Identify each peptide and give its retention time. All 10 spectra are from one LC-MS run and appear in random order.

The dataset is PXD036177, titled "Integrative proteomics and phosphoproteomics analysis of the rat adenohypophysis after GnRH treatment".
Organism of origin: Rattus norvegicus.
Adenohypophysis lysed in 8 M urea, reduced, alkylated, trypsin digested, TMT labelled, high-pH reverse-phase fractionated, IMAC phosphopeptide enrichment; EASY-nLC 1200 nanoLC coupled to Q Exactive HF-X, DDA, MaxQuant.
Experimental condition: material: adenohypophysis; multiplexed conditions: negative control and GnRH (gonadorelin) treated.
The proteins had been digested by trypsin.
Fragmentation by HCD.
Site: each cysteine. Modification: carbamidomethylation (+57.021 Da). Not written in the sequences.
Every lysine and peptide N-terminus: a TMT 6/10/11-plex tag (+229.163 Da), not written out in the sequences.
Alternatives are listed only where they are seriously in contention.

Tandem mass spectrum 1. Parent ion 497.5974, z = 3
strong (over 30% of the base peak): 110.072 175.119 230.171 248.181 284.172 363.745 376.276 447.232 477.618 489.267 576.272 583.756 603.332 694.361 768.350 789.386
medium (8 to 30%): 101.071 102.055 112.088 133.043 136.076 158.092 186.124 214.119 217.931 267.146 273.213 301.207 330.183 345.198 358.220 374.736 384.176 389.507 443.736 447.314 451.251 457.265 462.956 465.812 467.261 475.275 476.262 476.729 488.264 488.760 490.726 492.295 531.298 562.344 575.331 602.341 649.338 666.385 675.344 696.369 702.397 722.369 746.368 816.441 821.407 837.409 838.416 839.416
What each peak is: 175.119 y1; 447.232 y4; 576.272 y5; 675.344 y6; 789.386 y7; 301.207 b1; 475.275 b3; 603.332 b4; 702.397 b5; 816.441 b6; 158.092 y1-NH3; 457.265 b3-H2O; 273.213 a1; 101.071 Q immonium; 102.055 E immonium; 112.088 R-NH3 immonium; 230.171 intact tag
Matches:
1. ASSQVNVEGQSR (99%)
Elution time: 13.7 minutes

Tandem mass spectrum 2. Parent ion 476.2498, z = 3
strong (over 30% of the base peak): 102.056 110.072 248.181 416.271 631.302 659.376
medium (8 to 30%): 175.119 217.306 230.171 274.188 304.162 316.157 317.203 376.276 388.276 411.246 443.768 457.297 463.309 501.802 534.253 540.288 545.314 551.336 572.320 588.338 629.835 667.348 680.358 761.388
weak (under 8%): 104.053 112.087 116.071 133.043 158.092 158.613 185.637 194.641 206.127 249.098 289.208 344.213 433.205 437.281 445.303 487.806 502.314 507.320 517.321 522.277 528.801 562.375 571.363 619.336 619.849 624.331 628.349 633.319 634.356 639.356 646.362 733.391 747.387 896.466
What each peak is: 175.119 y1; 304.162 y2; 433.205 y3; 534.253 y4; 631.302 y5; 316.157 y5++; 344.213 b1; 457.297 b2; 588.338 b3; 659.376 b4; 158.092 y1-NH3; 102.056 E immonium; 104.053 M immonium; 110.072 H immonium; 112.087 R-NH3 immonium; 230.171 intact tag
Matches:
1. NIMAHPTEER (99%)
Elution time: 16.6 minutes

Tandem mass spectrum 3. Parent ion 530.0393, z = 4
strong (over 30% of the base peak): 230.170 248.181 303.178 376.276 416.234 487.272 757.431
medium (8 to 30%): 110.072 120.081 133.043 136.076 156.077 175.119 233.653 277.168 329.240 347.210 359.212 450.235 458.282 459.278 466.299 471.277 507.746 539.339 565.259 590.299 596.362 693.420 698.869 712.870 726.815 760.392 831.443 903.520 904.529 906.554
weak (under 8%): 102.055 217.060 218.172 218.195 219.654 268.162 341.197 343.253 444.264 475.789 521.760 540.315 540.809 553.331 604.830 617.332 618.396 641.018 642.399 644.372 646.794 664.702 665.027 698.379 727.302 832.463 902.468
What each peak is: 376.276 y1; 539.339 y2; 596.362 y3; 693.420 y4; 347.210 y4++; 475.789 b4++; 540.315 b5++; 604.830 b6++; 712.870 b8++; 102.055 E immonium; 120.081 F immonium; 136.076 Y immonium; 230.170 intact tag
Matches:
1. TDFKEESEPGYK (99%)
Elution time: 28.2 minutes

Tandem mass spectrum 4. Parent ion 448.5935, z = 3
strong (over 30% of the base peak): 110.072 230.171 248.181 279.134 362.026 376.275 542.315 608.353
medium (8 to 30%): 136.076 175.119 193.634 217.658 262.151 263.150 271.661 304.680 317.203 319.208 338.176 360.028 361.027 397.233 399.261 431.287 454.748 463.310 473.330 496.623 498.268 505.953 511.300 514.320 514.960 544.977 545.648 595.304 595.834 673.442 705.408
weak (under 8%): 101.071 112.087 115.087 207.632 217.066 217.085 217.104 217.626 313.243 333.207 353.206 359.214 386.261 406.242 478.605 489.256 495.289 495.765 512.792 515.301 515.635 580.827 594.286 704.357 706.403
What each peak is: 175.119 y1; 511.300 y5; 608.353 y6; 304.680 y6++; 705.408 y7; 353.206 y7++; 317.203 b1; 542.315 b3; 386.261 a2; 514.320 a3; 101.071 Q immonium; 112.087 R-NH3 immonium; 230.171 intact tag
Matches:
1. SPQPPPPAPAR (99%)
Elution time: 16.3 minutes

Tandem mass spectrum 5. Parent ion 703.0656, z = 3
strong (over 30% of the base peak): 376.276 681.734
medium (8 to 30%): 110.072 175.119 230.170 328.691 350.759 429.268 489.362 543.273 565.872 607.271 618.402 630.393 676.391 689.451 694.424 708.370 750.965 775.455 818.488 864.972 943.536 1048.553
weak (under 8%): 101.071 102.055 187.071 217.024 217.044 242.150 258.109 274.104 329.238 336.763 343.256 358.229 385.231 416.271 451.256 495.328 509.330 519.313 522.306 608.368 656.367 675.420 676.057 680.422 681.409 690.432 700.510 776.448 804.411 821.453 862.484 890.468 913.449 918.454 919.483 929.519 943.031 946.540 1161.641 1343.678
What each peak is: 376.276 y1; 489.362 y2; 618.402 y3; 689.451 y4; 818.488 y5; 946.540 y6; 329.238 b1; 416.271 b2; 676.391 b4; 775.455 b5; 862.484 b6; 1048.553 b8; 1161.641 b9; 929.519 y6-NH3; 274.104 int(SGE); 101.071 Q immonium; 102.055 E immonium; 230.170 intact tag
Matches:
1. VSPYVSGEIQEAEIK (90%)
2. LKPGYLEQLPGMM[+15.9949]R (5%)
More than one sequence is compatible with the scan.
Probably co-isolated: QAPYDNLNDKDQELGEYLAR (4+), giving 175.119 y1; 429.268 b2; 522.306 y4; 708.370 y6; 804.411 b5; 821.453 y7; 918.454 b6
Elution time: 44.0 minutes

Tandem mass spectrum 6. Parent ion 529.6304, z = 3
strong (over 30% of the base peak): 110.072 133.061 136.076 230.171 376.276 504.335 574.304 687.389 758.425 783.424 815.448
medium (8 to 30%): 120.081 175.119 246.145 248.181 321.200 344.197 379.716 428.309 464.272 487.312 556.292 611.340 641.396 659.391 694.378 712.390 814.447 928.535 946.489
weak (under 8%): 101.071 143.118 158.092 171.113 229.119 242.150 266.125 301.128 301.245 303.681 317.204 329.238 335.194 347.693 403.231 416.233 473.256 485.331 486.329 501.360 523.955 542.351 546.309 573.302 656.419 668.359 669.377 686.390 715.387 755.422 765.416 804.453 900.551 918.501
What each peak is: 376.276 y1; 504.335 y2; 641.396 y3; 321.200 y3++; 804.453 y4; 317.204 b1; 464.272 b2; 611.340 b3; 712.390 b4; 783.424 b5; 946.489 b6; 487.312 y2-NH3; 694.378 b4-H2O; 765.416 b5-H2O; 523.955 prec-NH3+++; 266.125 int(HQ); 301.128 int(YH); 101.071 Q immonium; 110.072 H immonium; 120.081 F immonium; 136.076 Y immonium; 230.171 intact tag
Matches:
1. SFFTAYHQK (99%)
Elution time: 32.5 minutes

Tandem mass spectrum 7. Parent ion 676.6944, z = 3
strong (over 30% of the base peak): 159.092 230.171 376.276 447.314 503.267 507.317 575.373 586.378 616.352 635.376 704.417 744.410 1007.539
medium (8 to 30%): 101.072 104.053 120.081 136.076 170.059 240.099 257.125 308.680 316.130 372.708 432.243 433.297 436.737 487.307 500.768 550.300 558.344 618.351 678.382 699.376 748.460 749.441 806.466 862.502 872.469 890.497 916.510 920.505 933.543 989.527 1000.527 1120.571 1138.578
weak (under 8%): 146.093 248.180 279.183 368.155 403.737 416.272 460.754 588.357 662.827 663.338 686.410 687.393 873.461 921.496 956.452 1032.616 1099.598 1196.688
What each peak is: 376.276 y1; 447.314 y2; 575.373 y3; 704.417 y4; 890.497 y5; 416.272 b2; 487.307 b3; 586.378 b4; 749.441 b5; 806.466 b6; 920.505 b8; 1007.539 b9; 1138.578 b10; 558.344 y3-NH3; 686.410 y4-H2O; 687.393 y4-NH3; 989.527 b9-H2O; 1120.571 b10-H2O; 316.130 int(WE); 101.072 Q immonium; 104.053 M immonium; 136.076 Y immonium; 159.092 W immonium; 230.171 intact tag
Matches:
1. SVAVYGGGSMWEQAK (99%)
Elution time: 42.4 minutes

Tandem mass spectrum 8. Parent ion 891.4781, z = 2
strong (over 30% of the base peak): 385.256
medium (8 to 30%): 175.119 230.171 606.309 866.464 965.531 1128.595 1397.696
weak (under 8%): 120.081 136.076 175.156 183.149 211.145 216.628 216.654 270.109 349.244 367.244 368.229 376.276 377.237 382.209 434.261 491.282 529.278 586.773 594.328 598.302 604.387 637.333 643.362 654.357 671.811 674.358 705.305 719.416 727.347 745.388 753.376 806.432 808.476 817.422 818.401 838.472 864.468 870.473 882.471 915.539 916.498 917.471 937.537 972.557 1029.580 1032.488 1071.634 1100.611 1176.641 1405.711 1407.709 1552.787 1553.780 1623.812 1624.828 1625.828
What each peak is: 175.119 y1; 385.256 y3; 654.357 y6; 817.422 y7; 916.498 y8; 1029.580 y9; 1176.641 y10; 1405.711 y13; 377.237 b1; 434.261 b2; 491.282 b3; 606.309 b4; 753.376 b5; 866.464 b6; 965.531 b7; 1128.595 b8; 1397.696 b11; 367.244 y3-H2O; 368.229 y3-NH3; 637.333 y6-NH3; 349.244 a1; 838.472 a6; 937.537 a7; 882.471 prec-H2O++; 183.149 int(PL-CO); 211.145 int(PL); 270.109 int(PGD); 120.081 F immonium; 136.076 Y immonium; 230.171 intact tag
Matches:
1. FGGDFLVYPGDPLR (99%)
Elution time: 50.4 minutes

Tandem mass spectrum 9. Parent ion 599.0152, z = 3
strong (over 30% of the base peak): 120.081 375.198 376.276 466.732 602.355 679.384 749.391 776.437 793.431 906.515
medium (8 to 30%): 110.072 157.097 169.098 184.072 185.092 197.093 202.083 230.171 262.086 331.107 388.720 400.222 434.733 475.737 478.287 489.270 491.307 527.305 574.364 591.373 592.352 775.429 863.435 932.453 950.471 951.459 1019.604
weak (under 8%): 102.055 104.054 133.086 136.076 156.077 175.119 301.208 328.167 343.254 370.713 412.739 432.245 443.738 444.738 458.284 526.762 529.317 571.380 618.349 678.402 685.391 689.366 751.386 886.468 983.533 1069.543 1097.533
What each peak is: 376.276 y1; 491.307 y2; 592.352 y3; 679.384 y4; 776.437 y5; 388.720 y5++; 478.287 b2; 591.373 b3; 678.402 b4; 793.431 b5; 906.515 b6; 1019.604 b7; 157.097 int(PS-CO); 185.092 int(PS); 120.081 F immonium; 230.171 intact tag
Matches:
1. TFISDLLPSTDK (99%)
Elution time: 49.5 minutes

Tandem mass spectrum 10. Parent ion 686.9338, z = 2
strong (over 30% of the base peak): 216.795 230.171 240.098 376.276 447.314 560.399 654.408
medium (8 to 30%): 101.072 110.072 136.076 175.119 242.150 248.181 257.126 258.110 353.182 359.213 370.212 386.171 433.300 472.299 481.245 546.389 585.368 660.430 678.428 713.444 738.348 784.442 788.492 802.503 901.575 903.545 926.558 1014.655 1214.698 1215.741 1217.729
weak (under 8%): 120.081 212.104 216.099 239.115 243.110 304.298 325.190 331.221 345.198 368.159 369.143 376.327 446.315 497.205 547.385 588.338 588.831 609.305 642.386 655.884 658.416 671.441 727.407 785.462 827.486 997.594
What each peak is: 376.276 y1; 447.314 y2; 546.389 y3; 660.430 y4; 788.492 y5; 901.575 y6; 1014.655 y7; 359.213 b1; 472.299 b2; 713.444 b4; 827.486 b5; 926.558 b6; 997.594 b7; 331.221 a1; 678.428 prec-NH3++; 101.072 Q immonium; 230.171 intact tag
Matches:
1. EILQNVAK (99%)
Elution time: 35.4 minutes